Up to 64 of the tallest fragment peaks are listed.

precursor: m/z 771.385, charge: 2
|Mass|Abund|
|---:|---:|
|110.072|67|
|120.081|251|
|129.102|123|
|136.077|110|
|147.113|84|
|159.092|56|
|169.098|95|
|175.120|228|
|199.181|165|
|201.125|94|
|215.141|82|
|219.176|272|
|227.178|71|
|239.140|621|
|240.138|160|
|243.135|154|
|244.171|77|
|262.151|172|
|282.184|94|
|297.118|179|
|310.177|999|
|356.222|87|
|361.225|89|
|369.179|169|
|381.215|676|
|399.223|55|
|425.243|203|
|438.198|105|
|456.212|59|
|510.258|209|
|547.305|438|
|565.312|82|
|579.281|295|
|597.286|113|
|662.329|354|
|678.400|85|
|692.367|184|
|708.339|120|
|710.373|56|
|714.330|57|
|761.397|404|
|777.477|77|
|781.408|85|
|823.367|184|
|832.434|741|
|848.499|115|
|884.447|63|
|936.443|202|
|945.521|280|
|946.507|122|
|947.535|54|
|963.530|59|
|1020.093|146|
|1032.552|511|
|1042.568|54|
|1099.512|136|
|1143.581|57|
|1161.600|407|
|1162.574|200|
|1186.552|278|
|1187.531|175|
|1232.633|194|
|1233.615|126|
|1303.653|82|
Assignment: [Formyl]-TIISYIDEQFER
Match confidence: fair
Assigned peaks:
| m/z | ion |
|---|---|
| 579.281 | y4 |
| 1186.552 | y9 |
| 120.081 | immonium F |
| 175.120 | y1 |
| 425.243 | b4-H2O |
| 936.443 | y7 |
| 823.367 | y6 |
| 243.135 | b2 |
| 1099.512 | y8 |
| 708.339 | y5 |
| 136.077 | immonium Y |
| 356.222 | b3 |
| 215.141 | a2 |

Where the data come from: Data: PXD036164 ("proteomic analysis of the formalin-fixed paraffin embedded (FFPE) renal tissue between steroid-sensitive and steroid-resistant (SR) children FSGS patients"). The origin of the sample is Homo sapiens. Conditions of this sample: material: kidney biopsy, formalin-fixed paraffin-embedded; clinical group: focal segmental glomerulosclerosis (children). Digestion was done with trypsin. Setup: Q Exactive HF, HCD.